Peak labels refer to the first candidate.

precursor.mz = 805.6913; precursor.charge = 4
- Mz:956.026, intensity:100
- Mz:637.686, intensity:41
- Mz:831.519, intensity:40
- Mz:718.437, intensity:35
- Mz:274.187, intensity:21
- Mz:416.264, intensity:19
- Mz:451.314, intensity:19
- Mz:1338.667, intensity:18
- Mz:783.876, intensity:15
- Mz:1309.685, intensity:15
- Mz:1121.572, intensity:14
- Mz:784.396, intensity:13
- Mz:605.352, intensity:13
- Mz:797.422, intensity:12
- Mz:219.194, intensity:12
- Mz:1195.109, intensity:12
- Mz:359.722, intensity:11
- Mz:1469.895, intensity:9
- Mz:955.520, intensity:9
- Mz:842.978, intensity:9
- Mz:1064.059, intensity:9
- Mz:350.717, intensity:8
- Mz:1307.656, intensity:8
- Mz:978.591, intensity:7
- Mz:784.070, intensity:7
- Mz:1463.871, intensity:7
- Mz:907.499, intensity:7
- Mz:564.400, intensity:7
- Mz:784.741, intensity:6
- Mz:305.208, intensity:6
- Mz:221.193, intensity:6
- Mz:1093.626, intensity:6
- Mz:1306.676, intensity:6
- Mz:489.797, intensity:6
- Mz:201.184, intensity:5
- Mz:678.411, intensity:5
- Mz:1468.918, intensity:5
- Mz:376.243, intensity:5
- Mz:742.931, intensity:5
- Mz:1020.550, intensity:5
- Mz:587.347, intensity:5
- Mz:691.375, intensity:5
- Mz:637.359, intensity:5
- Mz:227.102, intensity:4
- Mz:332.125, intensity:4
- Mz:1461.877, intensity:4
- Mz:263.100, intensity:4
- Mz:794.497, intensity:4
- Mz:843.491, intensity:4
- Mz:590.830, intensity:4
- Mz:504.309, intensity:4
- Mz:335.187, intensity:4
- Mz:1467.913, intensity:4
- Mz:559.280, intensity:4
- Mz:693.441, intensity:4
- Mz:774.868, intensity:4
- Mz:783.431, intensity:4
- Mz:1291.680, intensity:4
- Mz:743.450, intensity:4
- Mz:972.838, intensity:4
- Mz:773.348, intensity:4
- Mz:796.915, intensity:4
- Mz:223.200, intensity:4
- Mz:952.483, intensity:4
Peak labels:
451.314: y1
564.400: y2
693.441: y3
794.497: y4
678.411: y6^2+
742.931: y7^2+
842.978: y9^2+
907.499: y10^2+
956.026: y11^2+
637.686: y11^3+
1020.550: y12^2+
1064.059: y13^2+
1121.572: y14^2+
1195.109: y15^2+
376.243: b1
504.309: b3
605.352: b4
718.437: b5
831.519: b6
978.591: b7
1093.626: b8
1309.685: b10
274.187: y2-NH3^2+
587.347: b4-H2O
1291.680: b10-H2O
227.102: internal-EP
263.100: internal-FD
Candidates, best first:
- (+304.21)-AGATLLFDSEPEAEEK(+304.21)ETELK(+304.21): 99%
Mods: an iTRAQ 8-plex tag on the N-terminus, an iTRAQ 8-plex tag on K16 and an iTRAQ 8-plex tag on K21
Intensity explained: 61%
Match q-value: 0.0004
Precursor neutral mass: 3218.736 Da

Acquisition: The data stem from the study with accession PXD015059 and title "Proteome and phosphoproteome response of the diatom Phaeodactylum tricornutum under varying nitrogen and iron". Source organism: Phaeodactylum tricornutum. Recorded for this sample: material: cells. For digestion, trypsin was used. Data acquired on LTQ Orbitrap Velos.